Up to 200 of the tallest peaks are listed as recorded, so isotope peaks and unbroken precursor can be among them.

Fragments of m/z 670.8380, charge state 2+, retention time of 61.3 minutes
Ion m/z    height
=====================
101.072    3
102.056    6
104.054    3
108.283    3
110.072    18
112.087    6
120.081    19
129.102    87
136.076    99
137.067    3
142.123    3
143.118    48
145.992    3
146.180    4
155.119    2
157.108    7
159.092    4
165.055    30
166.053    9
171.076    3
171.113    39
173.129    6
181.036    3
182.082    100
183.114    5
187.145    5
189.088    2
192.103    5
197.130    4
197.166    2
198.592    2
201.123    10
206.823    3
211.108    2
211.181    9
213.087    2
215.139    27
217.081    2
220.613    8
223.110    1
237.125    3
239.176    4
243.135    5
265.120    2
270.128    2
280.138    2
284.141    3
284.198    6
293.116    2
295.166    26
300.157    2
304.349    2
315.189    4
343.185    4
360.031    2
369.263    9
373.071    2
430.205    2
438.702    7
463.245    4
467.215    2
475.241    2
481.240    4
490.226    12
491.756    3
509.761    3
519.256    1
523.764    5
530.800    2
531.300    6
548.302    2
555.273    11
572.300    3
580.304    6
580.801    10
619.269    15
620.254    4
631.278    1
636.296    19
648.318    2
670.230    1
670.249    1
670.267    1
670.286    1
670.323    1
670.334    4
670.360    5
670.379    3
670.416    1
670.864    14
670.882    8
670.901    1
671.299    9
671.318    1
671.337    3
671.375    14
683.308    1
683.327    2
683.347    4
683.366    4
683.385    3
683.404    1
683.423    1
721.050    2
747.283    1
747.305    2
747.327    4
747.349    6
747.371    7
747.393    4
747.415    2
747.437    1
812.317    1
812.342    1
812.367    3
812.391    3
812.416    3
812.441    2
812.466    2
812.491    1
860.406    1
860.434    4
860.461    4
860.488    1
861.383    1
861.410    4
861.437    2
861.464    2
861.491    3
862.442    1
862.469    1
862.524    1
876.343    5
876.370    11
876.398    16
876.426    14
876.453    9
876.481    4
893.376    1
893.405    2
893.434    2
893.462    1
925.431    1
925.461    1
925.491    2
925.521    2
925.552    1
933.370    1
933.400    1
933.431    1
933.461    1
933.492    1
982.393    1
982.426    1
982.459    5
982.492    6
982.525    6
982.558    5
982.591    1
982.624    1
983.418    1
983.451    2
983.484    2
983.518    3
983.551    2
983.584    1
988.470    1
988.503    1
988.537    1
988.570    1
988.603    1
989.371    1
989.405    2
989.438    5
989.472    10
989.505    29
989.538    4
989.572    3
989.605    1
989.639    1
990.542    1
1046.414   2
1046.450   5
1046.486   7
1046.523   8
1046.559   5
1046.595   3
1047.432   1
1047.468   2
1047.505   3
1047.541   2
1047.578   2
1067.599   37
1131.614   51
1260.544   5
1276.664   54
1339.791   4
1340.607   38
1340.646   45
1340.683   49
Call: RWM[Oxidation]EKELGLY - high, 99%
Formula: C61H93N15O17S
Monoisotopic mass: 1339.6595 Da
Mass error: +1.5 ppm
Share of listed intensity explained: 25%
Cleavages seen: 8 of 9
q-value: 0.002
Source protein: Lysine-specific demethylase 5C (KDM5C, P41229)
Species: Homo sapiens
Precursor neutral mass: 1339.661 Da
Peak identities:
  102.056 immonium E
  104.054 immonium M
  112.087 immonium R-NH3
  136.076 immonium Y
  159.092 immonium W
  182.082 y1
  284.198 internal LGL
  295.166 y2
  300.157 internal ELG
  315.189 a2
  343.185 b2
  438.702 b6++
  490.226 b3
  523.764 b8++
  555.273 b4-CH4SO
  580.304 b9++
  619.269 b4
  683.366 b5-CH4SO
  747.371 b5
  876.398 b6
  925.491 b7-CH4SO
  989.472 b7
  1046.523 b8

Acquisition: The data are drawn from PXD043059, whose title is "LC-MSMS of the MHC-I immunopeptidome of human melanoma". The material is from Homo sapiens. Recorded for this sample: extract: MHC class I immunoprecipitated peptides. Which protease was used? None; the peptides were measured undigested. MS instrument: orbitrap.